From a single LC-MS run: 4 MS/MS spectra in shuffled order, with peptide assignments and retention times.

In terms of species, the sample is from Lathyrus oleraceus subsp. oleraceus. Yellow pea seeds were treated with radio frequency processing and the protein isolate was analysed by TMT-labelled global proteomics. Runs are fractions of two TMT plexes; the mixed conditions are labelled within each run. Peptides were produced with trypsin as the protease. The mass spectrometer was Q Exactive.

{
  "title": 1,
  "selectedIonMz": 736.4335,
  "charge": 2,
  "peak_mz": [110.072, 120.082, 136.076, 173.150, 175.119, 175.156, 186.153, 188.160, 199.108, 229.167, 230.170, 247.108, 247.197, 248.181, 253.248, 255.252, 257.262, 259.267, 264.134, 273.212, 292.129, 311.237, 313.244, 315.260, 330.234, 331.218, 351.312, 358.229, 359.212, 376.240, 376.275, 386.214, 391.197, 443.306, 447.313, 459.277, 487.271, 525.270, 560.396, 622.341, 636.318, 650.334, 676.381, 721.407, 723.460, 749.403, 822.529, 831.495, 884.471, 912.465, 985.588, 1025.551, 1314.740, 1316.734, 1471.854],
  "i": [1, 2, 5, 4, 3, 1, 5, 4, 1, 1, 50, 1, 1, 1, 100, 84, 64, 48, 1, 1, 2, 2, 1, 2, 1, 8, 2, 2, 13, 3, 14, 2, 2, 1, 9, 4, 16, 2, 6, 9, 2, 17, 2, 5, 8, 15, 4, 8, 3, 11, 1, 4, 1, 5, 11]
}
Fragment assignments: immonium Y 136.076; intact tag 230.170; a1 331.218; b1 359.212; y1 376.275; int(QYV) 391.197; y2 447.313; a2 459.277; b2 487.271; y3 560.396; a3 622.341; b3 650.334; a4 721.407; y4 723.460; b4 749.403; y5 822.529; a5 884.471; b5 912.465; y6 985.588; b6 1025.551; parent 1471.854
Suggested sequence: [TMT6plex]-EQYVYLAK[TMT6plex]
Estimated confidence: 0.99
Alternative assignments: -
tR = 50.4 min

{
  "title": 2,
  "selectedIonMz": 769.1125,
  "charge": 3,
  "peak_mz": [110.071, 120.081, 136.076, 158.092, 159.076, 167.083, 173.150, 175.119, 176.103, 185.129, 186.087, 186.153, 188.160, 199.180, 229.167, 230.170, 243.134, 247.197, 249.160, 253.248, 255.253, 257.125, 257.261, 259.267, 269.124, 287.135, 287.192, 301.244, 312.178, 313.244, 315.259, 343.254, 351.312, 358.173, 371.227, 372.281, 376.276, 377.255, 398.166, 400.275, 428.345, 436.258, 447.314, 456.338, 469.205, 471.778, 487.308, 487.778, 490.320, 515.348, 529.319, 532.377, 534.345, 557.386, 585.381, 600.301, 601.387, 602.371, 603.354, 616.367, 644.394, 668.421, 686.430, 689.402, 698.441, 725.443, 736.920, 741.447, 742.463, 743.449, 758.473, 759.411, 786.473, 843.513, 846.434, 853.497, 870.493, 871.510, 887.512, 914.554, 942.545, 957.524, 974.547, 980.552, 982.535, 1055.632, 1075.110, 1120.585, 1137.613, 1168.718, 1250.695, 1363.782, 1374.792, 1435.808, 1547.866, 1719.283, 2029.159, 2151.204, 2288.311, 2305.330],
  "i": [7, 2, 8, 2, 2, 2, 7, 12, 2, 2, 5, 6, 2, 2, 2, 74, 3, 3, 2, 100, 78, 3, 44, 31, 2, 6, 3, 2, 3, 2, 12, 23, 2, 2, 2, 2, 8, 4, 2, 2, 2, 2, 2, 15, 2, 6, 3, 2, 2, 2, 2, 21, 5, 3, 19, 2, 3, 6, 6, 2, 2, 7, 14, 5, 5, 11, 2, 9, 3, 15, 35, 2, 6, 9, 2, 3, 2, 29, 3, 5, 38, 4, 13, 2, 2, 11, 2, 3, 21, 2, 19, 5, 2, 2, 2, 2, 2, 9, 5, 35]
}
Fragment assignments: immonium Y 136.076; y1-NH3 158.092; y1 175.119; intact tag 230.170; int(GQA) 257.125; int(TGQ-H2O) 269.124; int(TGQ) 287.135; a1 315.259; b1 343.254; int(TGQA) 358.173; y4-NH3^2 371.227; a2 428.345; b2 456.338; y6^2 487.778; y2-NH3 515.348; y2 532.377; a3 557.386; b3 585.381; y3-NH3 644.394; b4-H2O 668.421; b4 686.430; b5-H2O 725.443; y4-NH3 741.447; b5 743.449; y4 758.473; a6 843.513; b6-H2O 853.497; y5-NH3 870.493; b6 871.510; y5 887.512; a7 914.554; b7 942.545; y6-NH3 957.524; y6 974.547; b8 1055.632; y7-NH3 1120.585; y7 1137.613; b9 1168.718; y8 1250.695; y9 1363.782; b12 1547.866; parent 2305.330
Suggested sequence: [TMT6plex]-LLETGQAIIYSEPEK[TMT6plex]R
Estimated confidence: 0.99
Alternative assignments: -
tR = 59.2 min

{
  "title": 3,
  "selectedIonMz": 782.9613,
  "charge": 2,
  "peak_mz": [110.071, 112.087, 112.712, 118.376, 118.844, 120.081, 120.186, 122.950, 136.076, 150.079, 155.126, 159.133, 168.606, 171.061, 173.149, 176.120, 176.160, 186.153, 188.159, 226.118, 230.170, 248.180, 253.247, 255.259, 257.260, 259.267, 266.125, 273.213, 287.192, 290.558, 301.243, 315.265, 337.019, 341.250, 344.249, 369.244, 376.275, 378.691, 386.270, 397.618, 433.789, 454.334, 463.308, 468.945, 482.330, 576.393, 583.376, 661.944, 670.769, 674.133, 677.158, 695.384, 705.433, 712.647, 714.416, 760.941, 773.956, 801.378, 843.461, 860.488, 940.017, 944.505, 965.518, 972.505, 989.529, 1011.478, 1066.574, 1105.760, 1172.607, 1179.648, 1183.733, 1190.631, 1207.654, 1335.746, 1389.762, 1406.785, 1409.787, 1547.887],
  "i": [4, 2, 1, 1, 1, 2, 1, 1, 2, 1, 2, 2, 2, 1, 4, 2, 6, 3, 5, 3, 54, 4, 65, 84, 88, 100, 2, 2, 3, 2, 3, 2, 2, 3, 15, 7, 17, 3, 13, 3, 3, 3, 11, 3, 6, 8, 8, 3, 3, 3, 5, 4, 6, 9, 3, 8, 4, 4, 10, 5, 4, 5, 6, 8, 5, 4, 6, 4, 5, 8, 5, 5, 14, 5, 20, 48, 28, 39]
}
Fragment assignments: immonium R-NH3 112.087; intact tag 230.170; y1 376.275; b1 386.270; y2 463.308; b2-NH3 482.330; y3 576.393; b3-NH3 583.376; y4 705.433; b4-NH3 714.416; parent-H2O^2 773.956; b5-NH3 843.461; b5 860.488; y6 965.518; b6-NH3 972.505; b6 989.529; y7 1066.574; b8-NH3 1172.607; y8 1179.648
Suggested sequence: [TMT6plex]-RLTMEEISK[TMT6plex]
Estimated confidence: 0.99
Alternative assignments: -
tR = 41.5 min

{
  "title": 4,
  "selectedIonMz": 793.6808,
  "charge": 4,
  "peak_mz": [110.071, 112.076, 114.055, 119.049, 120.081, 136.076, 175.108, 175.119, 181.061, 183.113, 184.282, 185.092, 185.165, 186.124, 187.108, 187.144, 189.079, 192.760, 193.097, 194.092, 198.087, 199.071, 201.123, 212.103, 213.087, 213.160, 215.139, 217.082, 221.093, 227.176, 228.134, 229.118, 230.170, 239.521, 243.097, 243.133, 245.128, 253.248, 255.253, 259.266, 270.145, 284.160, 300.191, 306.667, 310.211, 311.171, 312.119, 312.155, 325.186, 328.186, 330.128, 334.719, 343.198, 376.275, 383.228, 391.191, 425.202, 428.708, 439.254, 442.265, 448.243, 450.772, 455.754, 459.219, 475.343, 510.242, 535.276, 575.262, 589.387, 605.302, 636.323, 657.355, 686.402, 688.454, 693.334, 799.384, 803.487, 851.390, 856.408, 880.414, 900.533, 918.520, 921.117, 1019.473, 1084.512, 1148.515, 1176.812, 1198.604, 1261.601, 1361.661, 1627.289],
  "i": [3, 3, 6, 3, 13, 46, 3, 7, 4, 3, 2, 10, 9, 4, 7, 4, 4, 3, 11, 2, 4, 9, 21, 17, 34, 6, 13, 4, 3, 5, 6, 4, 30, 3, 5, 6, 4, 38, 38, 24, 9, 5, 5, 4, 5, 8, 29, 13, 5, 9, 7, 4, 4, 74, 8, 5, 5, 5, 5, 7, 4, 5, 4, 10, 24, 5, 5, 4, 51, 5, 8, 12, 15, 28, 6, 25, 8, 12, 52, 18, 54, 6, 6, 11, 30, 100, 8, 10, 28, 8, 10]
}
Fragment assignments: immonium Y 136.076; int(PD-CO) 185.092; int(IV-CO) 185.165; int(TL-CO) 187.144; int(YG-CO) 193.097; int(DI-CO) 201.123; int(PD) 213.087; int(IV) 213.160; int(TL) 215.139; int(YG) 221.093; int(LI) 227.176; int(VQ) 228.134; int(DI) 229.118; intact tag 230.170; int(EI) 243.133; int(PDV) 312.155; int(QTL-H2O) 325.186; int(IVD) 328.186; int(QTL) 343.198; y1 376.275; int(IVQT) 442.265; b2 448.243; y6^2 450.772; y2 475.343; b3 535.276; y3 589.387; b4 636.323; y4 688.454; b5 799.384; y5 803.487; b6 856.408; y6 900.533; b7 1019.473; b8-CH4SO 1084.512; b8 1148.515; b9 1261.601
Suggested sequence: [TMT6plex]-AM[Oxidation]STYGYEIVQTLIVDIEPDVNVK[TMT6plex]
Estimated confidence: 0.99
Alternative assignments: -
tR = 98.8 min